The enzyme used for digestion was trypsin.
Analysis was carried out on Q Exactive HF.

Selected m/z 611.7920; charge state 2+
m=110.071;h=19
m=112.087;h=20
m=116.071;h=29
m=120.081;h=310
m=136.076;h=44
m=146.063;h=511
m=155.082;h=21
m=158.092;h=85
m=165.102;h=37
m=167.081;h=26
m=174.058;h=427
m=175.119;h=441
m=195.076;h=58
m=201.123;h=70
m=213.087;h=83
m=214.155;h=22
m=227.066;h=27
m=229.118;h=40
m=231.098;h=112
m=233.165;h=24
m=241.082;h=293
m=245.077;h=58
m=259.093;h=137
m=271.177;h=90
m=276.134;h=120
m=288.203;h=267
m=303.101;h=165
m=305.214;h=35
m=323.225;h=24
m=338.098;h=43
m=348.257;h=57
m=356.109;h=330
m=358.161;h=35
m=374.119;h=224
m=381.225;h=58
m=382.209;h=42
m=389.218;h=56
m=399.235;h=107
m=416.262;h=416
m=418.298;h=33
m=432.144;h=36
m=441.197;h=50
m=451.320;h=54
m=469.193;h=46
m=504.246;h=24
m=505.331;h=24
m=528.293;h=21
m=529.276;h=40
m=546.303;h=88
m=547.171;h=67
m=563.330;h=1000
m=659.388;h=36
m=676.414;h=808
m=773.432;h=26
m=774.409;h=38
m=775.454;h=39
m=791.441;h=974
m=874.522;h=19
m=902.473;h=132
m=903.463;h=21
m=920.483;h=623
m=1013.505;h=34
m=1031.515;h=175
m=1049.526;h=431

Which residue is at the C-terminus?
It is arginine (R).

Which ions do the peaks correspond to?
R-NH3 immonium 112.087; F immonium 120.081; a1 146.063; y1-NH3 158.092; b1 174.058; y1 175.119; int(DL-CO) 201.123; int(ED-H2O) 227.066; int(DL) 229.118; int(EE-CO) 231.098; int(EE-H2O) 241.082; int(ED) 245.077; int(EE) 259.093; y2-NH3 271.177; int(FQ) 276.134; y2 288.203; b2 303.101; int(EED-H2O) 356.109; int(EDL) 358.161; int(EED) 374.119; int(LFQ) 389.218; y3-NH3 399.235; y3 416.262; b3 432.144; int(DLFQ) 504.246; y4-NH3 546.303; b4 547.171; y4 563.330; y5-NH3 659.388; y5 676.414; y6-H2O 773.432; y6-NH3 774.409; y6 791.441; y7-H2O 902.473; y7-NH3 903.463; y7 920.483; y8-H2O 1031.515; y8 1049.526

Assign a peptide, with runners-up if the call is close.
[Acetyl]-MEEDLFQLR, 99%

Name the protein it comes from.
Synaptic vesicle 2-related protein (Svop, Q9Z2I7), residues 1 to 9.